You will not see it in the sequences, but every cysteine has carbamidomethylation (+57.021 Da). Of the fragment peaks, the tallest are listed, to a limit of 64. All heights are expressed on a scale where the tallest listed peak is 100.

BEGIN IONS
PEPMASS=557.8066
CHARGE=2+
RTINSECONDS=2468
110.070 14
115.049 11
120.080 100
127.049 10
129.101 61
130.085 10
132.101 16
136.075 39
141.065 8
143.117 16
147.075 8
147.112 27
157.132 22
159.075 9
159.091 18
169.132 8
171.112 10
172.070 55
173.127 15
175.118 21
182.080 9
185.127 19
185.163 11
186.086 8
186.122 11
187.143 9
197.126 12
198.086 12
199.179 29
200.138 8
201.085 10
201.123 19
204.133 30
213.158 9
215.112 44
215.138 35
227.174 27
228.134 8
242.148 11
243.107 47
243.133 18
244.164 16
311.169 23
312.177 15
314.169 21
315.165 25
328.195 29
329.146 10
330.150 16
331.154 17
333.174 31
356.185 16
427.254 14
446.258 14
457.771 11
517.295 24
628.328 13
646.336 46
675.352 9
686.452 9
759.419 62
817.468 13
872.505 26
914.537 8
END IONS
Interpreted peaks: [(759.419, "y7+"), (129.101, "y1-H2O+"), (172.070, "b3+"), (243.107, "b4+"), (646.336, "y6+"), (215.112, "a4+"), (333.174, "y3+"), (204.133, "y2+"), (147.112, "y1+"), (872.505, "y8+"), (315.165, "y3-H2O+"), (517.295, "y5+"), (314.169, "int. LEA"), (446.258, "y4+"), (427.254, "int. ALLE"), (628.328, "y6-H2O+"), (242.148, "int. GAL"), (186.122, "y2-H2O+"), (115.049, "b2+"), (130.085, "y1-NH3+"), (186.086, "int. GGA")]
Match: GGGALLEAIEGK (0.99)
Modified residues: none; Molecular formula: C48H83N13O17; Theoretical neutral mass: 1113.6030 Da; Precursor neutral mass: 1113.599 Da; Cleavage: one end was not made by the enzyme

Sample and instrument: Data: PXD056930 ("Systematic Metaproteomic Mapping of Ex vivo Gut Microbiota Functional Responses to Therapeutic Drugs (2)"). Conditions of this sample: organism: human gut metagenome; material: feces (ex vivo cultured gut microbiota). The enzyme used for digestion was trypsin. Instrument = Orbitrap Exploris 480; fragmentation = HCD.